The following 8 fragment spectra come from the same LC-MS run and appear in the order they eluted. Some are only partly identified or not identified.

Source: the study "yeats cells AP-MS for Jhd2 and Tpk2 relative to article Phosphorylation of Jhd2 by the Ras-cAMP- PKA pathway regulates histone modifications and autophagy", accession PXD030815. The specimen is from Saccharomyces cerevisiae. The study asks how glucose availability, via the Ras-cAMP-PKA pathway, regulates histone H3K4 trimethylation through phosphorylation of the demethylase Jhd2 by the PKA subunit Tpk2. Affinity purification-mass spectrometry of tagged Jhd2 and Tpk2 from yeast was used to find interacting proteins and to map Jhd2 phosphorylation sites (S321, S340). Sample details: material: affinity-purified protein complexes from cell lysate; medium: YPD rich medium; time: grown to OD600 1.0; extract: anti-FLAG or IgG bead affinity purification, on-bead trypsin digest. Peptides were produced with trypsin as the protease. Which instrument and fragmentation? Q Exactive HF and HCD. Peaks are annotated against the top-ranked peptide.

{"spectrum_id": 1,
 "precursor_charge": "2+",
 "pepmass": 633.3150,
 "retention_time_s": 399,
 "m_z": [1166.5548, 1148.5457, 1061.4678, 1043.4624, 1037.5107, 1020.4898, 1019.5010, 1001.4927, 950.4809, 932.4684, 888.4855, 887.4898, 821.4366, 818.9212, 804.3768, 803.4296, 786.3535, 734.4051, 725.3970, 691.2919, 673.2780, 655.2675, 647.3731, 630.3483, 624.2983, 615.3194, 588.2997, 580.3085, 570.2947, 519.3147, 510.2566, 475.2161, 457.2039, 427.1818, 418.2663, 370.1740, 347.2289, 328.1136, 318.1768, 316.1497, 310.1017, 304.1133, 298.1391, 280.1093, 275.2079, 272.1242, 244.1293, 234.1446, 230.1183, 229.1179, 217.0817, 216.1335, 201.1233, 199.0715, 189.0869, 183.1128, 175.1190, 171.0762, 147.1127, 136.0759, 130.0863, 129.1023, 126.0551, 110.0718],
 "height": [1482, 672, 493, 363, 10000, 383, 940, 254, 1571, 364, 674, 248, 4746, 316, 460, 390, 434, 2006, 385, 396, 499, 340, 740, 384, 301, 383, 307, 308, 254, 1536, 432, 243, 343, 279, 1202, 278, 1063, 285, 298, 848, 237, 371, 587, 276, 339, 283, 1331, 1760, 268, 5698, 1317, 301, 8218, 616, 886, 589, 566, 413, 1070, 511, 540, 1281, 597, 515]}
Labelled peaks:
y10: 1037.5107
a2: 201.1233
b2: 229.1179
y8: 821.4366
y7: 734.4051
y2: 234.1446
y9: 950.4809
y5: 519.3147
y11: 1166.5548
ES internal: 217.0817
y1-H2O: 129.1023
y4: 418.2663
y1: 147.1127
y3: 347.2289
y10-H2O: 1019.5010
ES-CO internal: 189.0869
b3: 316.1497
y6: 647.3731
y11-H2O: 1148.5457
ES-H2O internal: 199.0715
b3-H2O: 298.1391
y1-NH3: 130.0863
y10-H2O++: 510.2566
y8-H2O: 803.4296
y6-NH3: 630.3483
y10-NH3: 1020.4898
SES internal: 304.1133
y9-H2O: 932.4684
y2-H2O: 216.1335
b4-H2O: 427.1818
Sequences that fit:
- VESESSQTALSK, probability 99%
Error: +0.6 ppm; Source protein: Elongation factor 2 (EFT1, P32324); Organism: Saccharomyces cerevisiae; Order not shown by the fragments: none

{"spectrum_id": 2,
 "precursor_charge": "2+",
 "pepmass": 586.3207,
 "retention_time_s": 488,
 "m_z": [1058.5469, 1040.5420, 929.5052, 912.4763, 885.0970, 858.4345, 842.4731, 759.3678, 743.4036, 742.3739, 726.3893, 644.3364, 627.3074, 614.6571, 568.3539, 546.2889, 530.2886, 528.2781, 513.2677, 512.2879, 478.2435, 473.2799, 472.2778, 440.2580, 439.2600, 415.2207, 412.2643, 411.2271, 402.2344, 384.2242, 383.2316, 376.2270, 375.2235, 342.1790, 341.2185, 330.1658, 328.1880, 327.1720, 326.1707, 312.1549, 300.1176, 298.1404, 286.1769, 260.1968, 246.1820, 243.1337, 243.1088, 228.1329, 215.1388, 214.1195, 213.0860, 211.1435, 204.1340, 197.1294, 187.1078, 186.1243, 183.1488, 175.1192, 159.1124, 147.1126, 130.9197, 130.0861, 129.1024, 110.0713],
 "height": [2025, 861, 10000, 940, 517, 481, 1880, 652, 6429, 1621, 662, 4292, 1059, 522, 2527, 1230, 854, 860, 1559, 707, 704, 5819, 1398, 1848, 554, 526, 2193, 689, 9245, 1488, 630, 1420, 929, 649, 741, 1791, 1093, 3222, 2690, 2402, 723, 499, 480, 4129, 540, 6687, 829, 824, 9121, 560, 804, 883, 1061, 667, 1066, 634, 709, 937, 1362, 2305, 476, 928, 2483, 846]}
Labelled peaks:
y9: 929.5052
y4: 402.2344
a2: 215.1388
b2: 243.1337
y7: 743.4036
y6: 644.3364
y1-H2O: 129.1024
b3-H2O: 312.1549
y1: 147.1126
y10: 1058.5469
y8: 842.4731
b3: 330.1658
y5-NH3: 513.2677
y4-H2O: 384.2242
y2-NH3: 187.1078
y2: 204.1340
y6-NH3: 627.3074
y9-NH3: 912.4763
y1-NH3: 130.0861
y10-H2O: 1040.5420
y5: 530.2886
NQ internal: 243.1088
y5-H2O: 512.2879
b4-H2O: 411.2271
VNQ internal: 342.1790
y2-H2O: 186.1243
VN internal: 214.1195
ESVV internal: 415.2207
SVV internal: 286.1769
Sequences that fit:
- IESVVNQPTGK, probability 99%
Error: +2.0 ppm; Source protein: Fatty acid synthase subunit beta (FAS1, P07149); Organism: Saccharomyces cerevisiae; Order not shown by the fragments: P8-T9

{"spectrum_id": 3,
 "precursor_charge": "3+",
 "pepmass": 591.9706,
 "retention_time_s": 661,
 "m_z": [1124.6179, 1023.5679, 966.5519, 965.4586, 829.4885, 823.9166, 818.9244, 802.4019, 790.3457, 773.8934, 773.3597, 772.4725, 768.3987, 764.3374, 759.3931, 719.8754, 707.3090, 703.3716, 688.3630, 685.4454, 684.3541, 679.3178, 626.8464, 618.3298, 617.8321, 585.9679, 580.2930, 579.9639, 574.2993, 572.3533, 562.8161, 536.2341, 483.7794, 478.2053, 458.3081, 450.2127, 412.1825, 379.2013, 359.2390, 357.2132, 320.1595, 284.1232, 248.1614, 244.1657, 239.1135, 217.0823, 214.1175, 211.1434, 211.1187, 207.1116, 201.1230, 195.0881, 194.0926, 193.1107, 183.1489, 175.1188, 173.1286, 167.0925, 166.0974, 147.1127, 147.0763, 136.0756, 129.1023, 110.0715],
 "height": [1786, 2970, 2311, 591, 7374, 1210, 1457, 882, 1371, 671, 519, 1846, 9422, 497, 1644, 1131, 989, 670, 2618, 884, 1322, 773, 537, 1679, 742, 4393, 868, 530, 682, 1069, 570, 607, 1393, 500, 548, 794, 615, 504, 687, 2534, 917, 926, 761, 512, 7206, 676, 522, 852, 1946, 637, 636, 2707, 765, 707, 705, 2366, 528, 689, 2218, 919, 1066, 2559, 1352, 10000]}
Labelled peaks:
imm(H): 110.0715
y15++: 768.3987
y8: 829.4885
b2: 239.1135
prec-H2O+++: 585.9679
y10: 1023.5679
GH internal: 195.0881
y1: 175.1188
y9: 966.5519
a2: 211.1187
y7: 772.4725
y11: 1124.6179
y12-NH3++: 618.3298
y15-H2O++: 759.3931
y16++: 818.9244
y9++: 483.7794
b8-H2O: 790.3457
y13++: 684.3541
y14++: 719.8754
y5: 572.3533
PAD internal: 284.1232
y6: 685.4454
y12-H2O++: 617.8321
GH-CO internal: 167.0925
y3: 359.2390
SL internal: 201.1230
PADQ internal: 412.1825
b11-H2O++: 536.2341
y11++: 562.8161
y4: 458.3081
y12++: 626.8464
SL-CO internal: 173.1286
NV internal: 214.1175
Sequences that fit:
- HTPADQTGHGSLNVALR, probability 99%
Error: -1.0 ppm; Source protein: Isocitrate dehydrogenase [NAD] subunit 1, mitochondrial (IDH1, P28834); Organism: Saccharomyces cerevisiae; Order not shown by the fragments: A15-L16

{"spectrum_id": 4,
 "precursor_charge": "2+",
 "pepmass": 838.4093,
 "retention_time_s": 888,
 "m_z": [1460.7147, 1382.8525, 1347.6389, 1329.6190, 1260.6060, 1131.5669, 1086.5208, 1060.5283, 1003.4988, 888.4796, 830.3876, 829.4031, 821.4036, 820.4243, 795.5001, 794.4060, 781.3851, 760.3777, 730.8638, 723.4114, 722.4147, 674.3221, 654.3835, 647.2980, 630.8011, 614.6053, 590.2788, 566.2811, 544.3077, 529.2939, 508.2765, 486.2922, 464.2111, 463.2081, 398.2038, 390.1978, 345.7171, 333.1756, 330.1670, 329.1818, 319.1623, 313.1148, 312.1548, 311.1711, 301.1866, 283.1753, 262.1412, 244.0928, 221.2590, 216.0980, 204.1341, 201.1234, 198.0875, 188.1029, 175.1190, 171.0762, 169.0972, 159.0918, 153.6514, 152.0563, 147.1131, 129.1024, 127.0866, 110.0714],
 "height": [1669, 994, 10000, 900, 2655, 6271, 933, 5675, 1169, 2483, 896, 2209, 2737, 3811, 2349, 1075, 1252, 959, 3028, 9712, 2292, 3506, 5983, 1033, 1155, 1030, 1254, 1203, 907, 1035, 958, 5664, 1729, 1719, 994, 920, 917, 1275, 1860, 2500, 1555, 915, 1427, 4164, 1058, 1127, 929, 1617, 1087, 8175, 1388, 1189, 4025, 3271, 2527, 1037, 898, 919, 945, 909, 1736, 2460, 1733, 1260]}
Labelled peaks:
y12: 1347.6389
b2: 216.0980
y10: 1131.5669
y9: 1060.5283
b3-H2O: 311.1711
b2-H2O: 198.0875
y12++: 674.3221
a2: 188.1029
y13++: 730.8638
y11: 1260.6060
b3: 329.1818
y7: 888.4796
y1-H2O: 129.1024
prec-H2O++: 829.4031
ISE internal: 330.1670
y1: 147.1131
y13: 1460.7147
AGD internal: 244.0928
b3-NH3: 312.1548
y3: 333.1756
y14++: 781.3851
y10++: 566.2811
IS internal: 201.1234
y8: 1003.4988
y11++: 630.8011
a3: 301.1866
y5: 647.2980
b4-H2O: 398.2038
y6: 760.3777
y2: 262.1412
y12-H2O: 1329.6190
Sequences that fit:
- NTISEAGDKLE(cam)QADK, probability 35%
- NTISEAGDKLEQAD(cam)K, probability 30%

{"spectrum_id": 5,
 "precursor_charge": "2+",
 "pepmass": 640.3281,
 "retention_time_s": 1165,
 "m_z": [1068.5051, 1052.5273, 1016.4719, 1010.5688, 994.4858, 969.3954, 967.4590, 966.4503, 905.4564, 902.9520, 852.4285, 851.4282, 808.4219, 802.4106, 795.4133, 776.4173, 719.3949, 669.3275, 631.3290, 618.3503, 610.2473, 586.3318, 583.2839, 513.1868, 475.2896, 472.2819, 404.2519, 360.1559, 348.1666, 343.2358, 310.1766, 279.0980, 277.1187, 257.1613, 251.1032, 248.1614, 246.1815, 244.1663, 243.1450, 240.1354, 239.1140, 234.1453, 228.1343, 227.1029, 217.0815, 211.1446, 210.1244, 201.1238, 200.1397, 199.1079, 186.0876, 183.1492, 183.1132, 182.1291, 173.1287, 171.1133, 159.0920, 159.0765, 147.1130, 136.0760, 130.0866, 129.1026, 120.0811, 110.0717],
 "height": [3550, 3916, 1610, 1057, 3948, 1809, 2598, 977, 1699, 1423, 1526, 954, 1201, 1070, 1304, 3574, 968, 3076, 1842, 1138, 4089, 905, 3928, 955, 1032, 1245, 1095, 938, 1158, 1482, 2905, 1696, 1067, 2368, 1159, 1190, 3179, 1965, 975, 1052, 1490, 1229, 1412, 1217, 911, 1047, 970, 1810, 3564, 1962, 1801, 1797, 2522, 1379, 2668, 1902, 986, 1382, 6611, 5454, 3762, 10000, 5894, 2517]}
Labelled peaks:
y1-H2O: 129.1026
y1: 147.1130
imm(F): 120.0811
y10: 1052.5273
y1-NH3: 130.0866
y8: 776.4173
a2: 200.1397
y2: 246.1815
prec-H2O++: 631.3290
y9: 905.4564
b10-H2O: 1016.4719
b2: 228.1343
y6: 618.3503
b2-H2O: 210.1244
y7: 719.3949
Sequences that fit:
- QVFEGTSGIDVK, probability 99%
Error: -3.1 ppm; Source protein: V-type proton ATPase subunit B (VMA2, P16140); Organism: Saccharomyces cerevisiae; Order not shown by the fragments: Q1-V2, S7-D10

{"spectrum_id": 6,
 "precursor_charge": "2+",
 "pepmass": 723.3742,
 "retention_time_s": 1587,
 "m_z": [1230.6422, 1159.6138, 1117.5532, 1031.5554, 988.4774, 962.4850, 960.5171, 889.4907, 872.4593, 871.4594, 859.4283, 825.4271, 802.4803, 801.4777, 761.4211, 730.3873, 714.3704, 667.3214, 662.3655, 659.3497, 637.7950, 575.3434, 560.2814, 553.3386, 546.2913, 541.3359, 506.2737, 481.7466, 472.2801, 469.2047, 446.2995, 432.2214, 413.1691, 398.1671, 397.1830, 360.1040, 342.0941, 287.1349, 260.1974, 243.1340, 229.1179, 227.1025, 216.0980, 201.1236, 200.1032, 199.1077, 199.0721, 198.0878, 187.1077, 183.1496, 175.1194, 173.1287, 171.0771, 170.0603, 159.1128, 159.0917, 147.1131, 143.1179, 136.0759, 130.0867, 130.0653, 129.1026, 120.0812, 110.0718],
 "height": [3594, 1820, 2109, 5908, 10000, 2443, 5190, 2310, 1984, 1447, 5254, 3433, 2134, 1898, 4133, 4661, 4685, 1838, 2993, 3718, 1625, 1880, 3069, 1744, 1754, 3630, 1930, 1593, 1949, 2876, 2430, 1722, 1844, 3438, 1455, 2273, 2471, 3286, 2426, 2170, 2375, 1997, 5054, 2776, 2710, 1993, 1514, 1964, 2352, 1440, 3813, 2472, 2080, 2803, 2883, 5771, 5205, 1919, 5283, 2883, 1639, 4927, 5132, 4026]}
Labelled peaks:
y9: 1031.5554
imm(W): 159.0917
y1: 147.1131
y8: 960.5171
b2: 216.0980
y1-H2O: 129.1026
prec-H2O++: 714.3704
y6: 761.4211
y12++: 659.3497
y11: 1230.6422
b4-NH3: 398.1671
b3: 287.1349
y1-NH3: 130.0867
b5-NH3: 469.2047
y4: 446.2995
y2: 260.1974
y7: 889.4907
y7-NH3: 872.4593
b2-H2O: 198.0878
y5: 575.3434
b7-H2O: 667.3214
y10: 1159.6138
b2-NH3: 199.0721
b4-H2O: 397.1830
y7-H2O: 871.4594
Sequences that fit:
- QSAQAAQWESVLK, probability 99%
Error: +1.9 ppm; Source protein: tRNA-aminoacylation cofactor ARC1 (ARC1, P46672); Organism: Saccharomyces cerevisiae; Order not shown by the fragments: S10-V11

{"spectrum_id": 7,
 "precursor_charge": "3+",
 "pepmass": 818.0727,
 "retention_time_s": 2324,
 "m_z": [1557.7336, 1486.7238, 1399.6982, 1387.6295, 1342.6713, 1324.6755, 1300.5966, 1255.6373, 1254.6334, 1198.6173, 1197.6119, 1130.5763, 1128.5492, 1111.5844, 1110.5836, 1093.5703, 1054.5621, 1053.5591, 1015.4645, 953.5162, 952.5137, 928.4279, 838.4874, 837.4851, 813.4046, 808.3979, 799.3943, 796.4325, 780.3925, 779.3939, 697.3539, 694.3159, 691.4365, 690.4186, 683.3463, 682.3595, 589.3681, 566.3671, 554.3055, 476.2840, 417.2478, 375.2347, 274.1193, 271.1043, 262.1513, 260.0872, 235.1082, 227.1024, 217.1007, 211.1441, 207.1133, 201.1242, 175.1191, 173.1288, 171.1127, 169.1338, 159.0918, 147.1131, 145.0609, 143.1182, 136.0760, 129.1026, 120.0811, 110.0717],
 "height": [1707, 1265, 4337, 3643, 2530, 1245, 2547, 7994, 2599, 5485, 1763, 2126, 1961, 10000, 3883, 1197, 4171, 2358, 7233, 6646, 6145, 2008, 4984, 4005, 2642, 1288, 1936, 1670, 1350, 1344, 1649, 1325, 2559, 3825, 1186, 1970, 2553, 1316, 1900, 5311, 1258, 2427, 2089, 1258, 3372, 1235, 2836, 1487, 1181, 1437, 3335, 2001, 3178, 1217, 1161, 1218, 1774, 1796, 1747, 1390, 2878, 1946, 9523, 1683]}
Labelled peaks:
y8: 1015.4645
b10 13C: 953.5162
b10: 952.5137
y12: 1387.6295
y1: 175.1191
y6: 813.4046
y11: 1300.5966
y7: 928.4279
y5: 682.3595
y9: 1128.5492
y4: 554.3055
y14: 1557.7336
imm(H): 110.0717
b7: 697.3539
b2: 211.1441
b8-NH3 13C: 780.3925
b8-NH3: 779.3939
y12++: 694.3159
y3: 417.2478
b14: 1324.6755
SGD internal: 260.0872
Sequences that fit:
- IPVGDNTVVGISGDISDMQHIER, probability 99%
Error: -4.1 ppm; Source protein: Proteasome subunit beta type-7 (PRE4, P30657); Organism: Saccharomyces cerevisiae; Order not shown by the fragments: I1-P2, V3-T7, G13-D14, I21-E22

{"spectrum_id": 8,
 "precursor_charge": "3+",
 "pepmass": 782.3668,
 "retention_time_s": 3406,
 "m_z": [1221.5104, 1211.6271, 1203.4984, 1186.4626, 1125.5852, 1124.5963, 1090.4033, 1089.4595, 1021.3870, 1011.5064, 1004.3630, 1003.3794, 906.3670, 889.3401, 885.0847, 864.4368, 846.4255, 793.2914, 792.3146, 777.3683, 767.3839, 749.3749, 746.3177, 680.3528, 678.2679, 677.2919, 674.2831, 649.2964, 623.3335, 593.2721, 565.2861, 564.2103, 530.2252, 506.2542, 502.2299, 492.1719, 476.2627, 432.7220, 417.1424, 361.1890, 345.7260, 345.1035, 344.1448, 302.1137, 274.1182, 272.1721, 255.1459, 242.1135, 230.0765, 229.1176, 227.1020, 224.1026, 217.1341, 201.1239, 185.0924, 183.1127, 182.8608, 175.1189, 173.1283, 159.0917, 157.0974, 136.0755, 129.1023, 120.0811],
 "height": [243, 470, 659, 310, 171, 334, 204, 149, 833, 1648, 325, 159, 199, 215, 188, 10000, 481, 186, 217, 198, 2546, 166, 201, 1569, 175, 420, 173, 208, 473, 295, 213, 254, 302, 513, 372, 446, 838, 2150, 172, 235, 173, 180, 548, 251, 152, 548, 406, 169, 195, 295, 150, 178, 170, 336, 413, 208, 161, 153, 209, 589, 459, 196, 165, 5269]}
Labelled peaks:
y8: 864.4368
imm(F): 120.0811
y7: 767.3839
y8++: 432.7220
y9: 1011.5064
y6: 680.3528
y4: 476.2627
b8: 1021.3870
b10-H2O: 1203.4984
imm(W): 159.0917
y2: 272.1721
b3: 344.1448
y9++: 506.2542
y8-H2O: 846.4255
y5: 623.3335
y11: 1211.6271
PS-CO internal: 157.0974
FDND internal: 492.1719
b5: 677.2919
PS internal: 185.0924
y2-NH3: 255.1459
a4: 502.2299
a2: 201.1239
y10: 1124.5963
b8-NH3: 1004.3630
b4: 530.2252
PSGFGF internal: 593.2721
b2: 229.1176
DDWF internal: 564.2103
DW internal: 302.1137
b10: 1221.5104
b6: 792.3146
b7-NH3: 889.3401
a5: 649.2964
b7: 906.3670
DN internal: 230.0765
DND internal: 345.1035
PSG-H2O internal: 224.1026
DDW internal: 417.1424
PSG internal: 242.1135
y7-H2O: 749.3749
b8-H2O: 1003.3794
y1: 175.1189
DW-CO internal: 274.1182
Sequences that fit:
- LDDWFDNDLSLFPSGFGFPR, probability 99%
Error: -0.6 ppm; Source protein: Heat shock protein 26 (HSP26, P15992); Organism: Saccharomyces cerevisiae; Order not shown by the fragments: L1-D2, G17-F18